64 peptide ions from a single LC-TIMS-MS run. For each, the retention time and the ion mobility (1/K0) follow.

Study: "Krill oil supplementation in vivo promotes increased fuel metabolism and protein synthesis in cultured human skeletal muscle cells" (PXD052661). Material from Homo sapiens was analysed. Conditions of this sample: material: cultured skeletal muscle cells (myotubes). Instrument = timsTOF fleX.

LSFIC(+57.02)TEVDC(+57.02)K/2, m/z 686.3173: 28.0 min, 1/K0 0.887
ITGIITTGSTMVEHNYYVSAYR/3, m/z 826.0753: 33.7 min, 1/K0 0.869
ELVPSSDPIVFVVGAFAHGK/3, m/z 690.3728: 55.2 min, 1/K0 0.878
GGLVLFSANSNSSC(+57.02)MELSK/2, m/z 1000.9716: 36.4 min, 1/K0 1.071
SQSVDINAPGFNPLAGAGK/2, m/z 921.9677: 34.4 min, 1/K0 0.978
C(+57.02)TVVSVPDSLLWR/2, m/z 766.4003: 42.3 min, 1/K0 0.942
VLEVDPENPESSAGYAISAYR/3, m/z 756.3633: 34.7 min, 1/K0 0.933
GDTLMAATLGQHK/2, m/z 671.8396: 19.1 min, 1/K0 0.918
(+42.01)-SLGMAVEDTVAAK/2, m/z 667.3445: 32.0 min, 1/K0 0.887
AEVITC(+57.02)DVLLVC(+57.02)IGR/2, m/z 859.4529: 44.7 min, 1/K0 0.991
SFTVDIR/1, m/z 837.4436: 22.4 min, 1/K0 1.214
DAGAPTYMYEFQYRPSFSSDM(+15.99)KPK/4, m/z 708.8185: 31.3 min, 1/K0 0.863
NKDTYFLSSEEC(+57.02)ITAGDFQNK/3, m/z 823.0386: 30.6 min, 1/K0 0.872
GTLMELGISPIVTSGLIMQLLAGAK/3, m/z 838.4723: 65.5 min, 1/K0 0.983
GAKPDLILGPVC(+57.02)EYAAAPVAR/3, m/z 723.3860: 35.5 min, 1/K0 0.894
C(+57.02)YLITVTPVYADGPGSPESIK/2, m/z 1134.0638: 39.6 min, 1/K0 1.120
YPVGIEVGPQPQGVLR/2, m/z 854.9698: 33.3 min, 1/K0 0.976
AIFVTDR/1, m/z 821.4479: 17.1 min, 1/K0 1.197
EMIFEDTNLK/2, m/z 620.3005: 28.4 min, 1/K0 0.860
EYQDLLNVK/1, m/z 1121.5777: 25.7 min, 1/K0 1.276
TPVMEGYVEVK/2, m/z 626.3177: 23.8 min, 1/K0 0.864
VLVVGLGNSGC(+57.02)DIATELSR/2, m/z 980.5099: 40.7 min, 1/K0 1.052
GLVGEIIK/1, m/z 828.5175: 25.9 min, 1/K0 1.211
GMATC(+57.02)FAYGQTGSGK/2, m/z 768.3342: 19.5 min, 1/K0 0.900
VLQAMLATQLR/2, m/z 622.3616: 30.3 min, 1/K0 0.867
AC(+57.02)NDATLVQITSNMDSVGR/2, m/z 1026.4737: 34.9 min, 1/K0 1.059
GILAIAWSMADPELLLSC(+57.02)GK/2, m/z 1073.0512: 61.8 min, 1/K0 1.137
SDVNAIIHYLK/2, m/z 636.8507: 30.0 min, 1/K0 0.903
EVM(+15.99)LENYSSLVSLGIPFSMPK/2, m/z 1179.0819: 58.6 min, 1/K0 1.150
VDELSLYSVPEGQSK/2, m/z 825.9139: 29.0 min, 1/K0 0.951
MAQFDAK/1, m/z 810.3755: 10.4 min, 1/K0 1.198
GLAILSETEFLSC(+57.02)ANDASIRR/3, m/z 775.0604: 41.8 min, 1/K0 0.925
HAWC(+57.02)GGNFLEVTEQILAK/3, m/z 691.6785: 48.8 min, 1/K0 0.861
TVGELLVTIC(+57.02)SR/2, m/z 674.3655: 35.0 min, 1/K0 0.890
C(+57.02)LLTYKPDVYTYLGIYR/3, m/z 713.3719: 42.9 min, 1/K0 0.895
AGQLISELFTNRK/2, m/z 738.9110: 31.8 min, 1/K0 0.937
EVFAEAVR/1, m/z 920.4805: 17.2 min, 1/K0 1.263
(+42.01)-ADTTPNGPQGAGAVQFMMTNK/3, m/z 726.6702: 37.6 min, 1/K0 0.920
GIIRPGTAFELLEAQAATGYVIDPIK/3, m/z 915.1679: 54.1 min, 1/K0 0.920
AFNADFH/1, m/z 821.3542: 16.7 min, 1/K0 1.185
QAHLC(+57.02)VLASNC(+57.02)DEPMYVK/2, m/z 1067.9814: 25.7 min, 1/K0 1.102
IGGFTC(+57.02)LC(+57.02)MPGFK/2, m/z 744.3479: 41.0 min, 1/K0 0.919
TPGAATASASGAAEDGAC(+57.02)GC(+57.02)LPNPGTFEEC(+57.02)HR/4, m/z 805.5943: 26.2 min, 1/K0 0.899
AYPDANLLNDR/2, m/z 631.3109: 24.0 min, 1/K0 0.864
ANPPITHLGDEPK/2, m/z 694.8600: 15.1 min, 1/K0 0.926
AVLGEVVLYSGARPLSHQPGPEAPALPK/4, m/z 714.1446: 34.4 min, 1/K0 0.900
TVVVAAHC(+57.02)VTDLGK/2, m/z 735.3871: 20.3 min, 1/K0 0.972
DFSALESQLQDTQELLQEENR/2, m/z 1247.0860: 52.8 min, 1/K0 1.177
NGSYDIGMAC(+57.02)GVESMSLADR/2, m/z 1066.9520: 34.8 min, 1/K0 1.068
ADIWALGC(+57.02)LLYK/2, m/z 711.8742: 52.4 min, 1/K0 0.903
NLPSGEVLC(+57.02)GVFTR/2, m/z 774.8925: 36.7 min, 1/K0 0.910
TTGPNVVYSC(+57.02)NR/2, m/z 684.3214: 13.8 min, 1/K0 0.867
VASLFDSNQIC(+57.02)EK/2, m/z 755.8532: 26.3 min, 1/K0 0.911
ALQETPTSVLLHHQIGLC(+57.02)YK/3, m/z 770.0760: 31.1 min, 1/K0 0.860
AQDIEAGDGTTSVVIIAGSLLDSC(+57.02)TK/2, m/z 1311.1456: 53.9 min, 1/K0 1.263
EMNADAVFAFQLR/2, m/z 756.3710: 42.9 min, 1/K0 0.928
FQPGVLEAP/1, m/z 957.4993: 32.3 min, 1/K0 1.265
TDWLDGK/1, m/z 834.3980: 18.5 min, 1/K0 1.206
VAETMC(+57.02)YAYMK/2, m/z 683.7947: 21.4 min, 1/K0 0.892
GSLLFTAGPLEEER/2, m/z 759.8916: 37.0 min, 1/K0 0.940
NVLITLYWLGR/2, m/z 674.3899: 52.5 min, 1/K0 0.864
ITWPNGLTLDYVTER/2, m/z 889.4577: 45.4 min, 1/K0 1.028
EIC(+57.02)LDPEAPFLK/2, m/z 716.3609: 40.4 min, 1/K0 0.893
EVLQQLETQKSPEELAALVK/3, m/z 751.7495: 37.4 min, 1/K0 0.904